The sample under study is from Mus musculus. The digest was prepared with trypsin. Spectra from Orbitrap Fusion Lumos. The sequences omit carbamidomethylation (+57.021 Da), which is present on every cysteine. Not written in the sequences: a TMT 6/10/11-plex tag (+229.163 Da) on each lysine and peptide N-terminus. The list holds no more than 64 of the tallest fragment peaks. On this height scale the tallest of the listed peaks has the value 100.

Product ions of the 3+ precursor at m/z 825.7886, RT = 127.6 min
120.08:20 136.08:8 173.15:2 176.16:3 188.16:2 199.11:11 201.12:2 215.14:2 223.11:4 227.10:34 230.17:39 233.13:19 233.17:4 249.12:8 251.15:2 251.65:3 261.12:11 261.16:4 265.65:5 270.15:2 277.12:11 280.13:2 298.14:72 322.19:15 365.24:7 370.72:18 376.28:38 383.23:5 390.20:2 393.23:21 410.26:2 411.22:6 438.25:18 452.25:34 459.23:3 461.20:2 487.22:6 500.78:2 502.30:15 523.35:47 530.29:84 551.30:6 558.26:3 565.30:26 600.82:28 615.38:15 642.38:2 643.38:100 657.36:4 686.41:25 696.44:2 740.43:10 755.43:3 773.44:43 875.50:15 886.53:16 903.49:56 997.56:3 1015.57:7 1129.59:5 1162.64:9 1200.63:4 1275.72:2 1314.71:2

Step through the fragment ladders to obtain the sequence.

The precursor at m/z 825.7886, charge 3+, has a neutral mass of 2474.344 Da.

We read the y series from the C-terminus, starting from water plus a proton (19.018):
y1 376.28: +357.26 = K(+229.16)
y2 523.35: +147.07 = F
y3 686.41: +163.06 = Y
y4 773.44: +87.03 = S
y5 886.53: +113.09 = L/I
y6 1015.57: +129.04 = E
y7 1162.64: +147.07 = F
y8 1275.72: +113.08 = L/I
MH+ - last y ion: 1199.63 = unidentified residues

b fragments, read from the N-terminus, starting with one proton (1.007):
b1 393.23: +392.22 = Y with the terminal +229.16
b2 530.29: +137.06 = H
b3 643.38: +113.09 = L/I
b4 740.43: +97.05 = P
b5 903.49: +163.06 = Y
b7 1129.59: +226.10 = possibly E + P (order not shown)
b8 1200.63: +71.04 = A

Putting the steps together: YHLPY[226.10]ALFELSYFK. This is not a full sequence. Any L could be I.

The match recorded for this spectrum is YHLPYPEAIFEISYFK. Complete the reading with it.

PE weighs 226.095, for the gap of 226.10.
The peptide's calculated mass is 2474.329 Da.

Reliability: confident
Assigned peaks: 376.28: y1, 523.35: y2, 686.41: y3, 773.44: y4, 886.53: y5, 1015.57: y6, 1162.64: y7, 1275.72: y8, 393.23: b1, 530.29: b2, 265.65: b2^2, 643.38: b3, 322.19: b3^2, 740.43: b4, 370.72: b4^2, 903.49: b5, 452.25: b5^2, 500.78: b6^2, 1129.59: b7, 565.30: b7^2, 1200.63: b8, 600.82: b8^2, 657.36: b9^2, 755.43: y4-18, 997.56: y6-18, 365.24: a1, 502.30: a2, 615.38: a3, 875.50: a5, 199.11: internal-PE-28, 201.12: internal-IS, 227.10: internal-PE, 233.13: internal-PY-28, 233.17: internal-IF-28, 249.12: internal-FE-28, 251.15: internal-HL, 261.12: internal-PY, 261.16: internal-IF, 277.12: internal-FE, 280.13: internal-PEA-18, 298.14: internal-PEA, 390.20: internal-IFE, 411.22: internal-PEAI, 461.20: internal-YPEA, 487.22: internal-PYPE, 558.26: internal-PYPEA, 120.08: Imm-F, 136.08: Imm-Y, 230.17: whole tag